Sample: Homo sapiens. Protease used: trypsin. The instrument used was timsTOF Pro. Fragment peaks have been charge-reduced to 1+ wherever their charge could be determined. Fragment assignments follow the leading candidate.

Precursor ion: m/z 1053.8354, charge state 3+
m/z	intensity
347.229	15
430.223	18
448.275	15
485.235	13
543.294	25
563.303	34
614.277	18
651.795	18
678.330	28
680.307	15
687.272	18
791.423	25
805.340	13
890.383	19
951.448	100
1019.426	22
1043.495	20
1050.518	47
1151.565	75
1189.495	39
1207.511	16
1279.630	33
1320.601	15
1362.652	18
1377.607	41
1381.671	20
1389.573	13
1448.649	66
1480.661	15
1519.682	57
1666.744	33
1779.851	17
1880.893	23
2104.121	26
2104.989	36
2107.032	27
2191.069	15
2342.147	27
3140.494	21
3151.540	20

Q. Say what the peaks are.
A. 347.229 is y_3 +TVK, 448.275 is y_4 +T, 563.303 is y_5 +D, 678.330 is y_6 +D, 791.423 is y_7 +L, 951.448 is y_8 +C[Carbamidomethyl], 1050.518 is y_9 +V, 1151.565 is y_10 +T, 1279.630 is y_11 +Q, 890.383 is b_7, 1019.426 is b_8 +E, 1207.511 is b_10 +ST, 1320.601 is b_11 +I, 1377.607 is b_12 +G, 1448.649 is b_13 +A, 1519.682 is b_14 +A, 1666.744 is b_15 +F, 1779.851 is b_16 +L, 1880.893 is b_17 +T, 1362.652 is y_12-H2O, 1189.495 is b_10-H2O, 651.795 is b_11-H2O++, 680.307 is b_12-H2O++, 2191.069 is b_20-H2O

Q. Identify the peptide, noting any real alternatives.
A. GQFHEYQESTIGAAFLTQTVC[Carbamidomethyl]LDDTTVK
Estimated confidence: 0.99

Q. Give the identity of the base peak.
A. The ion observed at m/z 951.448 is y_8. It represents the last 8 residues (CLDDTTVK), charge 1+.

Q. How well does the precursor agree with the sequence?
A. That is an error of -0.7 ppm, since the calculated m/z is 1053.8362.

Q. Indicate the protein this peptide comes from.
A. Ras-related protein Rab-5C (RAB5C, P51148), residues 44 to 71.